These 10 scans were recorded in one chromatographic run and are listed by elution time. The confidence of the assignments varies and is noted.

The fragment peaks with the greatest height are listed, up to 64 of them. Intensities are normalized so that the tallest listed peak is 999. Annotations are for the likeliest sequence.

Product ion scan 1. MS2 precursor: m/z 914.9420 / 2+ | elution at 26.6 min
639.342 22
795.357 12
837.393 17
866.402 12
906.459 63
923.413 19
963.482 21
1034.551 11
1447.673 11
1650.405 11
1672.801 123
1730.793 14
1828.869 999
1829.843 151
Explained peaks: {"parent": 1828.87, "y(10)": 906.46, "y(7)": 639.34, "y(11)": 963.48, "b(11)": 923.41, "b(9)": 795.36, "b(10)": 866.40}
Peptide call: VGP(+15.99)P(+15.99)GPSGNAGPP(+15.99)GPP(+15.99)GPAGK 0.15 / VGPP(+15.99)GP(+15.99)SGNAGPP(+15.99)GPP(+15.99)GPAGK 0.15 / anything else 0.70
Same sequence; the site is what is uncertain.

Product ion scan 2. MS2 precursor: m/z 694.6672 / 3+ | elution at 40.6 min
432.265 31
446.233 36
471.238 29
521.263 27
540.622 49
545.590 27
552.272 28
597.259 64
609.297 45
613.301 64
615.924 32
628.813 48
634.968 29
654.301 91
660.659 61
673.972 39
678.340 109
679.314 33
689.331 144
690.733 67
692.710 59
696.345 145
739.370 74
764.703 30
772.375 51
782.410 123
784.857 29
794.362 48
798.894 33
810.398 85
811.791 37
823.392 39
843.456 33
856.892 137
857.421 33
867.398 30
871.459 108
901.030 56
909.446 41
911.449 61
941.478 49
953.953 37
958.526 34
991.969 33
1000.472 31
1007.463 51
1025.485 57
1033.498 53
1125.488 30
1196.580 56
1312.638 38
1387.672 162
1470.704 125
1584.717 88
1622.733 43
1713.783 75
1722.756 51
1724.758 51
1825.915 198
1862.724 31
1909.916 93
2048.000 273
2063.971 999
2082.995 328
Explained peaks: {"y(14)": 1825.92, "y(13)++": 856.89, "y(11)": 1470.70, "y(6)": 782.41, "y(10)++": 678.34, "y(12)": 1584.72, "y(14)+++": 609.30, "b(7)-NH3": 823.39, "y(7)": 1000.47}
Peptide call: QQIQNDLNQW(+31.99)KTQYSR 0.40 / anything else 0.60

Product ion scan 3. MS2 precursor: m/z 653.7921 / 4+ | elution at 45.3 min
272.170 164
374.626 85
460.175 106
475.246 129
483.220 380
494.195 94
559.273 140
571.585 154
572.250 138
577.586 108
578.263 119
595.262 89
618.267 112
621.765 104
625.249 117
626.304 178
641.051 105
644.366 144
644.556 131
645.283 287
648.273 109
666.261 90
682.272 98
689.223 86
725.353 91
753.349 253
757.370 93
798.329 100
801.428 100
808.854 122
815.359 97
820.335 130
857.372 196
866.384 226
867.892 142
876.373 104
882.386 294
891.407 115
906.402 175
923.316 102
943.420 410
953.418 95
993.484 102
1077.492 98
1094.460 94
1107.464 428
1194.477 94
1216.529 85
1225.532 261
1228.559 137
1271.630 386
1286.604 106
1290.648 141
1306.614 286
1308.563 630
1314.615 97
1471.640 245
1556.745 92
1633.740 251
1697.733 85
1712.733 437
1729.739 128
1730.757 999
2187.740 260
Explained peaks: {"y(17)": 1730.76, "y(17)-H2O": 1712.73, "y(9)": 943.42, "int(PGQAE)": 483.22, "b(9)": 882.39, "b(8)": 753.35, "y(17)-NH3++": 857.37, "y(2)": 272.17, "y(7)-NH3": 798.33, "y(7)": 815.36, "a(8)": 725.35}
Peptide call: AQEAPGQAEPPAAAEVQGAGNENEPR with an aluminium ion in place of three protons (+23.958 Da) (unlocalised) 0.40 / anything else 0.60

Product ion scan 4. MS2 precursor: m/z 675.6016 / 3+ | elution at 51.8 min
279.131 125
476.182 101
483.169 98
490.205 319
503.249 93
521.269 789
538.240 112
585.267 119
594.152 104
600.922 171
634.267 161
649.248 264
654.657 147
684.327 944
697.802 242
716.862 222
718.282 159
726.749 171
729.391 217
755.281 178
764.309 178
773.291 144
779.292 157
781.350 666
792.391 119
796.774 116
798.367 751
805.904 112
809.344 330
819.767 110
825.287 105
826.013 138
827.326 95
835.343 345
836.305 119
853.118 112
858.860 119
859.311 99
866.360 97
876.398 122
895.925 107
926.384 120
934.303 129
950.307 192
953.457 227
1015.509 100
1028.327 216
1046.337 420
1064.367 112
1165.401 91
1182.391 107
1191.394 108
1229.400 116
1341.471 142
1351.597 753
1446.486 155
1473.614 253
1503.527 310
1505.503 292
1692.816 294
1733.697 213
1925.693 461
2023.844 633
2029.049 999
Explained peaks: {"y(6)": 684.33, "y(5)": 521.27, "y(7)": 798.37, "y(7)-NH3": 781.35, "b(10)-H2O": 1046.34, "y(15)": 1733.70, "b(9)": 950.31, "b(12)": 1341.47, "b(10)": 1064.37, "y(9)++": 538.24, "b(5)": 594.15, "y(5)-H2O": 503.25}
Peptide call: GSM(+15.99)YDGLADNYNYGTTSR and an aluminium ion in place of three protons (+23.958 Da), position not fixed by the fragments 0.40 / anything else 0.60

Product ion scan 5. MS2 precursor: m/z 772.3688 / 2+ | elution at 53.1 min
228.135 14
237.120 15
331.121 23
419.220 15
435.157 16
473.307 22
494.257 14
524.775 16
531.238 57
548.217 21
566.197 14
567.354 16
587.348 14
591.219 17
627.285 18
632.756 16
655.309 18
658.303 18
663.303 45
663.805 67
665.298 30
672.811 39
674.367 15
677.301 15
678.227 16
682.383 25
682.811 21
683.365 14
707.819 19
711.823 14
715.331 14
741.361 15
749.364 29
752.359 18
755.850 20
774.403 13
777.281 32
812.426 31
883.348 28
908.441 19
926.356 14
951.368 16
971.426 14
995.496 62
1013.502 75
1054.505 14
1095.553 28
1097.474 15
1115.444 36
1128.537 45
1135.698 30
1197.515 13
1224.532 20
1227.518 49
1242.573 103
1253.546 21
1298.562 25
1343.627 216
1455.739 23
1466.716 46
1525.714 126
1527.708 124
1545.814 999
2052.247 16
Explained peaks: {"y(11)": 1343.63, "y(10)": 1242.57, "y(8)": 1013.50, "y(11)-NH3++": 663.81, "y(8)-H2O": 995.50, "b(5)": 531.24, "b(10)": 1227.52, "y(9)": 1128.54, "y(11)-H2O++": 663.30, "b(11)": 1298.56, "y(6)": 682.38, "int(TND)": 331.12, "y(5)": 567.35}
Peptide call: SLTNDW(+15.99)EDHLAVK 0.75 / anything else 0.25

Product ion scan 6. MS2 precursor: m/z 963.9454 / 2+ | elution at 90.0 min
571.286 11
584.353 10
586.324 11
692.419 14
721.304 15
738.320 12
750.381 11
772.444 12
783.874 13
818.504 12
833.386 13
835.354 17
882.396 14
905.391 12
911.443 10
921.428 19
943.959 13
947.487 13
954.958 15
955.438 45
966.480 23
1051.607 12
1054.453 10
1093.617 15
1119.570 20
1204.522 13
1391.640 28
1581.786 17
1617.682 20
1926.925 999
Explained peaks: {"parent-NH3++": 955.44, "y(10)": 1119.57, "parent-H2O++": 954.96, "b(7)": 721.30, "b(9)": 905.39}
Peptide call: GP(+15.99)AFNM(+15.99)ASPESDFGINLK 0.35 / anything else 0.65

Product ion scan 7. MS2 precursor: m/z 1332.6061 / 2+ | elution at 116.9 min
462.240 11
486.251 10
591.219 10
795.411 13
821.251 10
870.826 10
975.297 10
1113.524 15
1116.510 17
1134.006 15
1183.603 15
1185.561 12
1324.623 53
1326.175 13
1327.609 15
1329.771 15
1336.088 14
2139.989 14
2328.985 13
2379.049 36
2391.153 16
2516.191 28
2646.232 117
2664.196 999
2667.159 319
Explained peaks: {"y(21)": 2379.05, "b(20)++": 1113.52, "b(8)": 795.41, "b(22)++": 1185.56}
Peptide call: GVEIEGPLSTETNW(+15.99)DIAHM(+15.99)ISGFE 0.25 / anything else 0.75

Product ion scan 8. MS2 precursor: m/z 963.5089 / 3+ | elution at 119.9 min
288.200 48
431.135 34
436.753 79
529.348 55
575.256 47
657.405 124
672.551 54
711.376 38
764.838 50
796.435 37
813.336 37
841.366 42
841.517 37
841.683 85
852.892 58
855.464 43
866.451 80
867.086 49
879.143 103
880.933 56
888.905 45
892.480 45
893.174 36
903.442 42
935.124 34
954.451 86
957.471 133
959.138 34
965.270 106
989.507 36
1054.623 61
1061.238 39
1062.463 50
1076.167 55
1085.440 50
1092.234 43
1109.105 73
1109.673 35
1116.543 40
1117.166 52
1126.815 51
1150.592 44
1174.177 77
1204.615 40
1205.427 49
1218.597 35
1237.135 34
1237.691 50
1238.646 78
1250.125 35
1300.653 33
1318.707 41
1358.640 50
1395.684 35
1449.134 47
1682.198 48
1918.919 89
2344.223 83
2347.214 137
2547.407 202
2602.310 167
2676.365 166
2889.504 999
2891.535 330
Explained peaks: {"y(5)": 657.41, "y(18)++": 1109.11, "y(4)": 529.35, "y(20)++": 1237.69, "y(2)": 288.20, "b(15)++": 903.44, "y(7)": 841.52, "b(21)++": 1237.14}
Peptide call: TLAEEQHKNQLLQEE(+14.02)LEALQLQLR 0.15 / TLAEEQHKNQLLQE(+14.02)ELEALQLQLR 0.10 / TLAEEQHK(+14.02)NQLLQEELEALQLQLR 0.10 / anything else 0.65
Same sequence; the site is what is uncertain.

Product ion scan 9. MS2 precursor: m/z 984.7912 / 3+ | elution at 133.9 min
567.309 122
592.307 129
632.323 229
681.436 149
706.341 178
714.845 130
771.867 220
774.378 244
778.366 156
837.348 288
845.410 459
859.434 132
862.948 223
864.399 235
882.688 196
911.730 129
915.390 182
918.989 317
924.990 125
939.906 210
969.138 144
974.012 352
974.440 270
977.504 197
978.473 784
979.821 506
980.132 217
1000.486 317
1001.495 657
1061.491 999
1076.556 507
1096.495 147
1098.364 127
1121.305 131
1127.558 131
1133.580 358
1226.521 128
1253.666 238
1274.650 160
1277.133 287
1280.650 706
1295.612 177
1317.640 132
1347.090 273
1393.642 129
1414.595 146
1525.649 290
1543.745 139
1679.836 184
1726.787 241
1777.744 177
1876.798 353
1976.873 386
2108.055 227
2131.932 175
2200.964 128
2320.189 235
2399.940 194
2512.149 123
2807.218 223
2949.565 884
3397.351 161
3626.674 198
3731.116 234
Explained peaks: {"b(19)++": 1061.49, "b(12)": 1280.65, "b(10)": 1076.56, "b(11)": 1133.58, "b(24)++": 1347.09, "b(16)-H2O": 1726.79, "b(8)": 864.40, "b(12)-NH3++": 632.32, "b(14)++": 771.87, "b(9)": 977.50, "b(6)": 706.34, "y(11)": 1295.61, "y(12)-NH3": 1393.64}
Peptide call: FISDKDASIVGFFDDSFSE(+14.02)AHSEFLK 0.20 / FISDKDASIVGFFDDSFSEAHSE(+14.02)FLK 0.15 / anything else 0.65
Same sequence; the site is what is uncertain.

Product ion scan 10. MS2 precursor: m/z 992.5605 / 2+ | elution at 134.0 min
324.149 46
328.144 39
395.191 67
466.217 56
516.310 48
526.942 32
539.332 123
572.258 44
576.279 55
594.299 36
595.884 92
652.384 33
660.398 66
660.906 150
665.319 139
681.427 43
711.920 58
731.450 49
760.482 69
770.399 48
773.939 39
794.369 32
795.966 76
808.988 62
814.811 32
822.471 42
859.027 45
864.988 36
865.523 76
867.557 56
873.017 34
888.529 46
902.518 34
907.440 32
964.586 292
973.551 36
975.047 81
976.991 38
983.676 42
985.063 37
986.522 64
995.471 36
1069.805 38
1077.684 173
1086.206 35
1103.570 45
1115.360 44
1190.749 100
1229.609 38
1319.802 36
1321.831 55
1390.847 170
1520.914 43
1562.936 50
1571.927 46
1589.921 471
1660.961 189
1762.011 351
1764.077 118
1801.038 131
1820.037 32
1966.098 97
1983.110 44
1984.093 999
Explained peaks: {"b(16)": 1589.92, "b(18)": 1762.01, "b(10)": 964.59, "b(17)": 1660.96, "b(11)": 1077.68, "b(14)": 1390.85, "y(7)": 665.32, "b(19)-H2O": 1801.04, "b(11)++": 539.33, "b(12)": 1190.75, "b(12)++": 595.88, "b(9)": 865.52, "y(4)": 395.19, "b(13)++": 660.40, "y(5)": 466.22, "y(6)-H2O": 576.28, "y(3)": 324.15, "b(16)-H2O": 1571.93, "b(17)-NH3++": 822.47, "y(6)": 594.30, "b(13)": 1319.80, "b(18)-NH3++": 873.02, "y(8)": 794.37, "y(9)": 907.44}
Peptide call: GVLRPGTALVLLEAQAATGF 0.90
Modifications: none
Monoisotopic mass: 1983.1153 Da
Error: -4.5 ppm
Bonds covered: 10 of 19

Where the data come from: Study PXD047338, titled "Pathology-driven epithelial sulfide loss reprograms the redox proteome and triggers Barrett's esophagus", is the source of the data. This sample is of Homo sapiens origin. Conditions of this sample: material: esophageal biopsy. Proteolytic enzyme: trypsin. These spectra were measured on timsTOF Pro 2.